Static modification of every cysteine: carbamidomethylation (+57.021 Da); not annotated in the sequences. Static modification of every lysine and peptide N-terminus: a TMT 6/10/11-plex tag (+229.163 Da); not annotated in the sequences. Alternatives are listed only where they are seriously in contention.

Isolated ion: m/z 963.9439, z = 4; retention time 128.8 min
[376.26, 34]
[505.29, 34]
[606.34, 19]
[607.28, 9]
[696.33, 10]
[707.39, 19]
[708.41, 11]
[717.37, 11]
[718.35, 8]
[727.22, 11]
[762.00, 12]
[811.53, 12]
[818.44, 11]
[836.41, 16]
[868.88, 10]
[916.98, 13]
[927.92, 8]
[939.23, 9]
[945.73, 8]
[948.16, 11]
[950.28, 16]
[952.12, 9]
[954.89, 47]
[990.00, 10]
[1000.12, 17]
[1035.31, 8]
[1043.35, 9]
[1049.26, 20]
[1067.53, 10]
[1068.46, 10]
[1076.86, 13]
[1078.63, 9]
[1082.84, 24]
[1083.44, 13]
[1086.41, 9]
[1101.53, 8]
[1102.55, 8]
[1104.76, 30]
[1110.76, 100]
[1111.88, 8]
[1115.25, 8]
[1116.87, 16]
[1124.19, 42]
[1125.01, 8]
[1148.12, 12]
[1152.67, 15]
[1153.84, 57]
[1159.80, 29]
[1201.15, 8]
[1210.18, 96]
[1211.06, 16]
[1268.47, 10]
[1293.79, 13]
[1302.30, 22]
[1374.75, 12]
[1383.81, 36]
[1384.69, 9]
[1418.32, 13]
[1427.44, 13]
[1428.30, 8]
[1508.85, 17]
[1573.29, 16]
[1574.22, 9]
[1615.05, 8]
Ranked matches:
1. LLDDISNGYDDSEDGGHTLGDPSYSYETTEK with an M+1 precursor, fairly confident
Modified residues: only the fixed ones
Formula: C159[13C]8H249N37[15N]2O65
Explained intensity: 40%
Source protein: Microtubule-associated protein 1B (MAP1B, P46821)
Residues: 1983-2013
Precursor neutral mass: 3851.746 Da (M+1 peak)
Residues the ladder does not order: L1-T18, P22-S23
Ions assigned: 1210.18 (b21++); 1124.19 (b19++); 1383.81 (b24++); 505.29 (y2); 376.26 (y1); 1302.30 (b23++); 707.39 (y4); 606.34 (y3); 1508.85 (b26++); 836.41 (y5); 1573.29 (b27++); 1152.67 (b20++); 1427.44 (b25++); 1374.75 (b24-H2O++); 818.44 (y5-H2O); 708.41 (y4 iso1); 717.37 (y10++); 1067.53 (b18++); 607.28 (y3 iso1); 1086.41 (y7); 1201.15 (b21-H2O++)

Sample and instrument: Organism: Homo sapiens. Digestion protease: trypsin. Instrument: Orbitrap Fusion; fragmentation: CID. MS2 resolution: low (0.5 m/z tolerance).